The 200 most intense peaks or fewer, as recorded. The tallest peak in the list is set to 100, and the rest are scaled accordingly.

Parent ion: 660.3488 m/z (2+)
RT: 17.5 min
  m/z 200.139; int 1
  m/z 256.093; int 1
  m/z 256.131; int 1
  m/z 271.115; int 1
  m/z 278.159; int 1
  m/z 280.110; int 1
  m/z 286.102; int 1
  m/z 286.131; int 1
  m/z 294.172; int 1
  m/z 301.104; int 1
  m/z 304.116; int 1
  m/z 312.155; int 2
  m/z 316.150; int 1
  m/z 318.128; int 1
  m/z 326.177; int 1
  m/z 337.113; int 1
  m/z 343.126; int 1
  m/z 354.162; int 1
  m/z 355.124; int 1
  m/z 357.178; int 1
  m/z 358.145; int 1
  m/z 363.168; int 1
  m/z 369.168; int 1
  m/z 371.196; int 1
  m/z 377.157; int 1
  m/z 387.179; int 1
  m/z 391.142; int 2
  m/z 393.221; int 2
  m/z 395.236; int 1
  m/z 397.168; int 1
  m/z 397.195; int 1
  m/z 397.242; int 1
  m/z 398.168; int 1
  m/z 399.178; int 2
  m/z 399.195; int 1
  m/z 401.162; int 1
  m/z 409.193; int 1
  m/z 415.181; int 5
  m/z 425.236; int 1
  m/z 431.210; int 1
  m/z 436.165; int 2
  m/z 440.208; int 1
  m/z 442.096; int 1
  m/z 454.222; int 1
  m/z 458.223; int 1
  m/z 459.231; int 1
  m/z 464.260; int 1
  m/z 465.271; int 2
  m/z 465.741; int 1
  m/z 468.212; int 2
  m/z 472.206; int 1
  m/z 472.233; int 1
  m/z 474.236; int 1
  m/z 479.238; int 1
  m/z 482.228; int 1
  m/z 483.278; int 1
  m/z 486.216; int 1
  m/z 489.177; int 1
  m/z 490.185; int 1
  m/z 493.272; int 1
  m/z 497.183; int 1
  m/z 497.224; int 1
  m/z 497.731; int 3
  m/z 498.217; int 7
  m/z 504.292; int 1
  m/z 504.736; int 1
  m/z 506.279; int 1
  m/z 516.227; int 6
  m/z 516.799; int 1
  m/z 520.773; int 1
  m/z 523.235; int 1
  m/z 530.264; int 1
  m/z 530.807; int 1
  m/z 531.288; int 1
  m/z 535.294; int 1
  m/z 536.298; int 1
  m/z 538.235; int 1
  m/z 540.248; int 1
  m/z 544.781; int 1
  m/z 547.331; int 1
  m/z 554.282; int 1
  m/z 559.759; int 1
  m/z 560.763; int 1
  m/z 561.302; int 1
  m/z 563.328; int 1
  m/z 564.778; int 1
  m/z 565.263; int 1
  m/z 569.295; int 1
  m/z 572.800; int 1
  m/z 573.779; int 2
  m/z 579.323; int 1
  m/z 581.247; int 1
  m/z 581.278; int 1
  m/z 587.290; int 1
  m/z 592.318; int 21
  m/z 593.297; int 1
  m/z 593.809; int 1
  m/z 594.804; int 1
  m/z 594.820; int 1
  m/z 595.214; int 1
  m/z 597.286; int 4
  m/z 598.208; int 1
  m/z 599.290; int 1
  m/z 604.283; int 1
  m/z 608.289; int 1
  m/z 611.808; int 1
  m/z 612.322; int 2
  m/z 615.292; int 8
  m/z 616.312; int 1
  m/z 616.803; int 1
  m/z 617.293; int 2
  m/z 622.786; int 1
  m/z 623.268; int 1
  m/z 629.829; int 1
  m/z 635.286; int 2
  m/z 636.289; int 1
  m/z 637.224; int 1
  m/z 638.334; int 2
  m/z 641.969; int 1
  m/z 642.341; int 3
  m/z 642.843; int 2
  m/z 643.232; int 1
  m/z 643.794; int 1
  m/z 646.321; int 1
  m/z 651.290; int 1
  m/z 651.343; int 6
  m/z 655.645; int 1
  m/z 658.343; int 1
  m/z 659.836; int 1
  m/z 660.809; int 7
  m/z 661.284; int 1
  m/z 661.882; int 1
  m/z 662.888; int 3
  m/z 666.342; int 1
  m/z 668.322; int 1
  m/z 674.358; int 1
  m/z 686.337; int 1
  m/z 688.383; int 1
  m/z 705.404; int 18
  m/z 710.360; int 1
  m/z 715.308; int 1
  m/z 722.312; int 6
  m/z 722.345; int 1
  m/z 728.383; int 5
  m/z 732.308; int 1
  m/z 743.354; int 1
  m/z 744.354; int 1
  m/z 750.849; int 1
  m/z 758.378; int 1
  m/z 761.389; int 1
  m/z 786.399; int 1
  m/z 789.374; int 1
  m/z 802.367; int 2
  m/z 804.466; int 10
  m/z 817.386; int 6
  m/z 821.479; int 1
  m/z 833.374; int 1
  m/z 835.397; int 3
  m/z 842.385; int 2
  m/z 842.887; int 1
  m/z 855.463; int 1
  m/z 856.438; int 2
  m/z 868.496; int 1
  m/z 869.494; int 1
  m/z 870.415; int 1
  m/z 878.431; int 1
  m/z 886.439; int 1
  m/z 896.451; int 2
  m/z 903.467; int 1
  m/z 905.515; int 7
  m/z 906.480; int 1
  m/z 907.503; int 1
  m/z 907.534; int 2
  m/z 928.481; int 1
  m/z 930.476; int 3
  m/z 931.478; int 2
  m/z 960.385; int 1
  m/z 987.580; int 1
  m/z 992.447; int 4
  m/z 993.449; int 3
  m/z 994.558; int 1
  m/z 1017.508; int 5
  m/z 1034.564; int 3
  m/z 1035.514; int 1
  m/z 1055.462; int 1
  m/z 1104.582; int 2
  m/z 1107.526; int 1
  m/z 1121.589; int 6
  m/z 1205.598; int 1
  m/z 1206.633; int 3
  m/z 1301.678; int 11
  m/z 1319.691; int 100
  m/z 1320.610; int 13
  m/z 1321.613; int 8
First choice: PTSETVIGAAFAR (confident)
Mods: none
Theoretical neutral mass: 1318.6881 Da
Intensity explained: 50%
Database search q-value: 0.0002
Organism: Akkermansia muciniphila
Order not shown by the fragments: P1-T2, F11-R13
Fragment annotation: 318.128 internal TSE | 393.221 y3 | 397.168 b4-18 | 415.181 b4 | 464.260 y4 | 498.217 b5-18 | 516.227 b5 | 535.294 y5 | 561.302 y11^2 | 592.318 y6 | 597.286 b6-18 | 615.292 b6 | 651.343 p-18^2 | 705.404 y7 | 728.383 b7 | 804.466 y8 | 856.438 b9 | 905.515 y9 | 1034.564 y10 | 1121.589 y11 | 1319.691 p

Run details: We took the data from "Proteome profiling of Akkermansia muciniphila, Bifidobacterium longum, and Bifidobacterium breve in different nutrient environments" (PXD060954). The sample was sourced from Akkermansia muciniphila ATCC BAA-835. The sample was digested using trypsin. MS/MS acquired on timsTOF Pro.